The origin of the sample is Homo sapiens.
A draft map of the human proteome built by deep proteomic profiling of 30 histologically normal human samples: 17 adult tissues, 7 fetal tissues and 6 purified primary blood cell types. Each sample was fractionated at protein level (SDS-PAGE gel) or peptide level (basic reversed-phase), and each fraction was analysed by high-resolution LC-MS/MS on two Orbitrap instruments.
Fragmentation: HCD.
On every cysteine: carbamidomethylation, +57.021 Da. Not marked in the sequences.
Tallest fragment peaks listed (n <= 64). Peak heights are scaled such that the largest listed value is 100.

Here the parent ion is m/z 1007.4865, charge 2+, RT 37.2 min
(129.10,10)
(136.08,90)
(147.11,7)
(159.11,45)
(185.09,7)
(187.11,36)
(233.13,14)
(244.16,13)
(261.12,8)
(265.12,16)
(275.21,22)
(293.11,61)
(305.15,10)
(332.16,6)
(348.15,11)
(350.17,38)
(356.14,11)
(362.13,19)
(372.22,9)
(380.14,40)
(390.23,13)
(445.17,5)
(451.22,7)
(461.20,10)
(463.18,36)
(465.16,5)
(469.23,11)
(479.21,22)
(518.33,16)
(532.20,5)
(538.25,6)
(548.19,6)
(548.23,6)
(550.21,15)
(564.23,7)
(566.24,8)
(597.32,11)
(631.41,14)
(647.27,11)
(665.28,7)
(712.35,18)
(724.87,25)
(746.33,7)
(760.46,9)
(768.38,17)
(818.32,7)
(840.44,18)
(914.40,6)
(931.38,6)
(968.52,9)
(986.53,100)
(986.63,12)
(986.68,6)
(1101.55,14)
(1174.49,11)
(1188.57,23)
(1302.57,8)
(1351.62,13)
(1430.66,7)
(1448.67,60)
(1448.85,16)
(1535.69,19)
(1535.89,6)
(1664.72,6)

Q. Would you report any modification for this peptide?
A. No reportable modification.

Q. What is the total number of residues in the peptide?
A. 17 residues in total.

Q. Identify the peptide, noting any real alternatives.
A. SVYESPYSDPEELKDKK 0.99

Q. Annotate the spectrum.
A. {"y1": 147.11, "y2": 275.21, "y3": 390.23, "y4": 518.33, "y5": 631.41, "y6": 760.46, "y12 2+": 724.87, "y13 2+": 768.38, "b2": 187.11, "b3": 350.17, "b4": 479.21, "b5": 566.24, "y1-H2O": 129.10, "y3-H2O": 372.22, "b3-H2O": 332.16, "b4-H2O": 461.20, "a2": 159.11, "a4": 451.22, "a5": 538.25, "int. SPY": 348.15, "int. PEE": 356.14, "int. YES-H2O": 362.13, "int. YES": 380.14, "int. PYSD": 463.18, "int. PEEL": 469.23, "int. PEELK": 597.32, "int. PEELKD": 712.35, "imm(Y)": 136.08}

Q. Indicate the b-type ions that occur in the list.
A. b2, b3, b4 and b5.

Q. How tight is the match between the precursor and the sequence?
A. We calculate m/z 1007.4862, so the error is +0.3 ppm.

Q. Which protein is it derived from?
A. Tyrosine-protein kinase ZAP-70 (ZAP70, P43403), residues 313 to 329.